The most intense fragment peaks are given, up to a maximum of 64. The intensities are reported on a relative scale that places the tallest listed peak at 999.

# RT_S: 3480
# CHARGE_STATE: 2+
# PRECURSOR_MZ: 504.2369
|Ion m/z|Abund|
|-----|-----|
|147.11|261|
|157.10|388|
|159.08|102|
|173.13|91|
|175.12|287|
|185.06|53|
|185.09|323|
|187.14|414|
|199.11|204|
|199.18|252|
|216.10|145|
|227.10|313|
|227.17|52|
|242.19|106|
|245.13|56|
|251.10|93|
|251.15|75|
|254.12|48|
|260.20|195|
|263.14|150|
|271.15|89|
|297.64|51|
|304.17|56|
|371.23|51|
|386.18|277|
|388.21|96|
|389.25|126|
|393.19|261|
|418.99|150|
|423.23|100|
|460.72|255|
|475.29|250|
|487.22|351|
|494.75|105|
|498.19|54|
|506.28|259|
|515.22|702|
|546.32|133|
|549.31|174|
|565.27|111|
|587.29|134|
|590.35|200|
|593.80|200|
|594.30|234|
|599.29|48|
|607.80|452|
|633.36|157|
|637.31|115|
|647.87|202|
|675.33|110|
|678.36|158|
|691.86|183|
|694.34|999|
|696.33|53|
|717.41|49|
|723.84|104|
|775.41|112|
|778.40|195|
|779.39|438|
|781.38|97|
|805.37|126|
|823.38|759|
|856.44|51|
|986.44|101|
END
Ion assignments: y1 +R at 175.12, y3 +SM at 393.19, y4 +I at 506.28, y5 +M at 637.31, y6 +G at 694.34, y7 +E at 823.38, y8^2 +P at 460.72, b2 +SP at 185.09, y4-NH3^2 at 245.13, y7-H2O at 805.37, a2 at 157.10
Proposed peptide: SPEGMISMR - 0.99
Mods: none; Formula: C40H70N12O14S2; Intensity explained: 31%; Bonds covered: 7 of 8; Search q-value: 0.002; Neutral mass: 1006.459 Da; Residues whose order the peaks leave open: S7-M8
Looks chimeric with: NRDELGFRPEYSASQLK (4+), giving y1 at 147.11, y2 at 260.20, b2 at 271.15, b3 at 386.18, y4 at 475.29, b4 at 515.22, y5 at 546.32, y6 at 633.36

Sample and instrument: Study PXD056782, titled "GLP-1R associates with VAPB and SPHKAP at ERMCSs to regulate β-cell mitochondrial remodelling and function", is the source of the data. Source organism: Rattus norvegicus. Sample details: material: beta cell line (insulinoma cells); extract: anti-FLAG co-immunoprecipitate, on-bead tryptic digest. Proteins were digested with trypsin. Instrument: Q Exactive, HCD.